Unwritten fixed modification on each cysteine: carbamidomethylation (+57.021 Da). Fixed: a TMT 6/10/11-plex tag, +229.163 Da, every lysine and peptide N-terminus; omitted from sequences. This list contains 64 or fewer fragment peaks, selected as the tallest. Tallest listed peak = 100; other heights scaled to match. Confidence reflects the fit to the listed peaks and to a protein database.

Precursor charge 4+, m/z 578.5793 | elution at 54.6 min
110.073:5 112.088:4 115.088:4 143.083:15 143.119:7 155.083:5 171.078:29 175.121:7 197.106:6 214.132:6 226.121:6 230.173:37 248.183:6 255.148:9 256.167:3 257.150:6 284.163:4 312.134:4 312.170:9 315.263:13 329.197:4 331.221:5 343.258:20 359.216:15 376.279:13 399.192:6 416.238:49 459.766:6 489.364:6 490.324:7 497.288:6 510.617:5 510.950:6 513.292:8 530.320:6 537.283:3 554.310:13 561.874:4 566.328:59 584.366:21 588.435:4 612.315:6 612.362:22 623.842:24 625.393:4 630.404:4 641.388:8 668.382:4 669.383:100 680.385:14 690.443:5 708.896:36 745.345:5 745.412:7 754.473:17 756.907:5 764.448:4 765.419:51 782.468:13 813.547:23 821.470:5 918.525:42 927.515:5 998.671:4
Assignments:
y1 +R: 175.121
y3 +GP: 329.197
y5 +PA: 497.288
y6 +G: 554.310
y8 +PI: 764.448
y9 +G: 821.470
y10 +P: 918.525
y10++: 459.766
y12++ +GR: 566.328
y13++ +D: 623.842
y14++ +I: 680.385
y15++ +G: 708.896
y16++ +P[Oxidation]: 765.419
y16+++: 510.617
b1 +E: 359.216
b2 +G: 416.238
b3 +P: 513.292
b4 +V: 612.362
b5 +G: 669.383
b6 +L: 782.468
y2-NH3: 255.148
y3-NH3: 312.170
y6-NH3: 537.283
y16-NH3++: 756.907
a1: 331.221
a4: 584.366
a5: 641.388
a6: 754.473
internal P[Oxidation]G-CO: 143.083
internal GP: 155.083
internal P[Oxidation]G: 171.078
internal GR: 214.132
internal GPA: 226.121
internal GLP[Oxidation]: 284.163
internal P[Oxidation]GID: 399.192
internal P[Oxidation]GIDGR: 612.315
imm. R-NH3: 112.088
cleaved tag: 230.173
y16+++ 13C: 510.950
Suggested sequence: EGPVGLP[Oxidation]GIDGRPGPIGPAGPR - 90%
Mods: oxidation on P7
Calculated mass: 2310.2647 Da
Protein match: Collagen alpha-2(I) chain (Col1a2, Q01149)
Order not shown by the fragments: G11-R12, P15-I16, P18-A19, G20-P21

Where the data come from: The sample: organism: Mus musculus; material: skin; treatment: vehicle (propylene glycol, ethanol, water); time: 1 week; fraction: 4. The peptides result from digestion with trypsin. Acquisition: HCD on Q Exactive.